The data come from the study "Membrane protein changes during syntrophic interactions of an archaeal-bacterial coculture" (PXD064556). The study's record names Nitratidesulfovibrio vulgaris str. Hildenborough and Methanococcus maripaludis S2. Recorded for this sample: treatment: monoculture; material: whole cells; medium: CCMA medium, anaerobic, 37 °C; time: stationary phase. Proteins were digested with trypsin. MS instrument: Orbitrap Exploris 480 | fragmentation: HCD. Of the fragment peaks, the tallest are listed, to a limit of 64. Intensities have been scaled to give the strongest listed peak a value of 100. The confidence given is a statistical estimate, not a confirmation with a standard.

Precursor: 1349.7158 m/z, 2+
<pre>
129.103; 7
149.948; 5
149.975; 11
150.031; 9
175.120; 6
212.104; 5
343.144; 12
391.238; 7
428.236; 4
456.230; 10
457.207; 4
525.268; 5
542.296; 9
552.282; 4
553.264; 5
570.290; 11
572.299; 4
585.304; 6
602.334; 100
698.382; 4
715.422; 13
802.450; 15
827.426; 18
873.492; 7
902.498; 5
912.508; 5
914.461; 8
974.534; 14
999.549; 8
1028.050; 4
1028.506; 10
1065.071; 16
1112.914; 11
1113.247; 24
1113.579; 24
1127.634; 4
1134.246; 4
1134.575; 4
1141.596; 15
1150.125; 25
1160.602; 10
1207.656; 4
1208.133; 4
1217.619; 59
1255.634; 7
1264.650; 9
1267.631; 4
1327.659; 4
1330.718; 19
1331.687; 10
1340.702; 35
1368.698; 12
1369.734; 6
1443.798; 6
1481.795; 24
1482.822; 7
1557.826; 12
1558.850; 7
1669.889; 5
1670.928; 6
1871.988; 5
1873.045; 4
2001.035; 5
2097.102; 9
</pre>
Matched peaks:
ion	m/z
y1-H2O+	129.103
internal PN	212.104
internal PNM	343.144
y3+	391.238
internal LPNM	456.230
b5+	457.207
a6+	542.296
b6-H2O+	552.282
b6-NH3+	553.264
b6+	570.290
y5-NH3+	585.304
y5+	602.334
b7+	698.382
y6+	715.422
y7+	802.450
b8+	827.426
y8+	873.492
b9+	914.461
y9+	974.534
b10+	1028.506
y20++	1065.071
b11+	1141.596
y22++	1150.125
y11+	1160.602
y23++	1207.656
y12+	1217.619
b12+	1255.634
y24++	1264.650
b25-H2O++	1267.631
y13+	1330.718
p-H2O++	1340.702
b13+	1368.698
y14+	1443.798
b14+	1481.795
y15+	1557.826
y16+	1670.928
y18+	1871.988
y19+	2001.035
b21+	2097.102
Call: GLNDGIKESNINLIGGETASLPNMIK
Posterior probability: 99%
Precursor error: +6.0 ppm
Matched intensity: 75%
Cleavages seen: 20 of 25
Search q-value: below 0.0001
Source protein: Phosphoribosylformylglycinamidine cyclo-ligase (purM, Q6LXU3)
Position in protein: 118-143
Measured neutral mass: 2697.417 Da
Order not shown by the fragments: G1-L2, G16-E17, P22-N23, M24-K26